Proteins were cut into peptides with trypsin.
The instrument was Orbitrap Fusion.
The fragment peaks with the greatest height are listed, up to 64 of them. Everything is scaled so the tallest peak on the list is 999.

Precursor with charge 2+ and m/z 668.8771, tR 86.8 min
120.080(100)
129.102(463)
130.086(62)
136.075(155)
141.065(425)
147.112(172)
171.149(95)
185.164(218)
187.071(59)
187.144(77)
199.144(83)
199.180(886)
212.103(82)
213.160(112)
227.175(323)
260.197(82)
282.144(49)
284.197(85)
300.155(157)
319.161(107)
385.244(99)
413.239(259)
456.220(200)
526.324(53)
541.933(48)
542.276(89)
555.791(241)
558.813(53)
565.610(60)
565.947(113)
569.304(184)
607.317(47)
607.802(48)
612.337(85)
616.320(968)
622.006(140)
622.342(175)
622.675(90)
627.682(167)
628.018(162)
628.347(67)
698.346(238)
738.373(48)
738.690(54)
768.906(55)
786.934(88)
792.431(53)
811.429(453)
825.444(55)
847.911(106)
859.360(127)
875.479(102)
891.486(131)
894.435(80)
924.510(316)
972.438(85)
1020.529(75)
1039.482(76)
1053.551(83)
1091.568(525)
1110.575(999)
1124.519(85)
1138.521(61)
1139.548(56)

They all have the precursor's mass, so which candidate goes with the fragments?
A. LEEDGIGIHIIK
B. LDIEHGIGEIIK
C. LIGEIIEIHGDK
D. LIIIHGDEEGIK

Answer: C
Match counts for b and y ions: 3 for A, 3 for B, 15 for C and 8 for D.

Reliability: 99%
Annotation:
ion	m/z
y1-H2O	129.10
y1-NH3	130.09
y1	147.11
internal GE	187.07
a2	199.18
b2	227.18
internal IGE-H2O	282.14
b3	284.20
internal IGE	300.16
y3	319.16
a4	385.24
b4	413.24
y4	456.22
b5	526.32
y10^2+	555.79
y5	569.30
y11^2+	612.34
y6	698.35
y7	811.43
y8	924.51
y9	1053.55
y10	1110.58